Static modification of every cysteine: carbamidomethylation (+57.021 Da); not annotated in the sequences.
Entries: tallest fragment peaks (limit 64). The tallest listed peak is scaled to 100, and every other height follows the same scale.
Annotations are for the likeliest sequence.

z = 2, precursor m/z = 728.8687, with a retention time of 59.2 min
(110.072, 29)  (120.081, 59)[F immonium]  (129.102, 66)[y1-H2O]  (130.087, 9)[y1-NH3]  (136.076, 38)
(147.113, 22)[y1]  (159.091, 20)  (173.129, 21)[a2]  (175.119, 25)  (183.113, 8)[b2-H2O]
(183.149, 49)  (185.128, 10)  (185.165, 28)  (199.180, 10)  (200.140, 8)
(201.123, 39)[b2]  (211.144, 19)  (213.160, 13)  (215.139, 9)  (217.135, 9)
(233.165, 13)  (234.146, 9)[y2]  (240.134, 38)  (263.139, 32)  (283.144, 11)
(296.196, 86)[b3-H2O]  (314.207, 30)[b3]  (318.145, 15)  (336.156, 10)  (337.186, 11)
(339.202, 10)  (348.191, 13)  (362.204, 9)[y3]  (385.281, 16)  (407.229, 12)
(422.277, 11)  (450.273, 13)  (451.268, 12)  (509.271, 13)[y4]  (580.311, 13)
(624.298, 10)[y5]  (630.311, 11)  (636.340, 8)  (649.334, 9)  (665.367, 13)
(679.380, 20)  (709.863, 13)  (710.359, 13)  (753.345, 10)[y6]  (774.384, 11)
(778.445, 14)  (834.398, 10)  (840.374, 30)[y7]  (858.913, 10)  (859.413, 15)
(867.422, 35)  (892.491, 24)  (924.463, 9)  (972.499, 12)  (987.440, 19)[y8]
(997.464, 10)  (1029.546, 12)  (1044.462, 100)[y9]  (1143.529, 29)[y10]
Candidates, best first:
  LSLVGFSEDFQSK [99%]
Mods: none; Chemical formula: C66H101N15O22; Matched intensity: 43%; Cleavages seen: 11 of 12; Protein: Uncharacterized protein (PSYICH_LOCUS4136, A0A9P0CJS2); Taxon: Psylliodes chrysocephalus; Precursor neutral mass: 1455.723 Da; Stretches of unproven order: L1-S2

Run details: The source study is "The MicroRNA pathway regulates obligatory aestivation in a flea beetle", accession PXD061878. Origin (species): Psylliodes chrysocephalus. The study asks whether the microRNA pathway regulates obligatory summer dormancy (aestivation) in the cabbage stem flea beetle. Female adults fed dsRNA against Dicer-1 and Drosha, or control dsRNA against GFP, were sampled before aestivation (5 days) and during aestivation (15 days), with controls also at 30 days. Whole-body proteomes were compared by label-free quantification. The sample: material: whole body, adult females (pool of 4). The proteins were cleaved with trypsin. Tandem mass spectra were obtained on Q Exactive by means of HCD fragmentation.